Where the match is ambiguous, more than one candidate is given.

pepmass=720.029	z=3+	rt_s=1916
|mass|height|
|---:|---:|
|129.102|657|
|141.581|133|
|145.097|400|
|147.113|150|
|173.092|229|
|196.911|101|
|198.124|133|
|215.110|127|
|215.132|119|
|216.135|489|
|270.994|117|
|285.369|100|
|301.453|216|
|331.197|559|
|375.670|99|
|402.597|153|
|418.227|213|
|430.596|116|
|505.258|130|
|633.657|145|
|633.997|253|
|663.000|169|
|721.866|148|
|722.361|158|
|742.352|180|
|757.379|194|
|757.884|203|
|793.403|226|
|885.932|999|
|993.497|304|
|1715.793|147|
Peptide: TASKGEAAGERPGEAAVASSPSK
P(correct): 0.90
Formula: C88H148N28O35
Bonds covered: 10 of 22
Marked peaks:
mz,ion
129.102,y1-18
145.097,a2
147.113,y1
173.092,b2
216.135,y2-18
331.197,y3
418.227,y4
505.258,y5
633.657,y20^3
633.997,y20^3 13C
721.866,y15^2
742.352,b16^2
757.379,y16^2
757.884,y16^2 13C
885.932,y19^2
993.497,y21^2

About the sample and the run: organism=Sus scrofa domesticus. Enzymatic digestion was performed using trypsin. Recorded with HCD fragmentation (instrument: Q Exactive HF).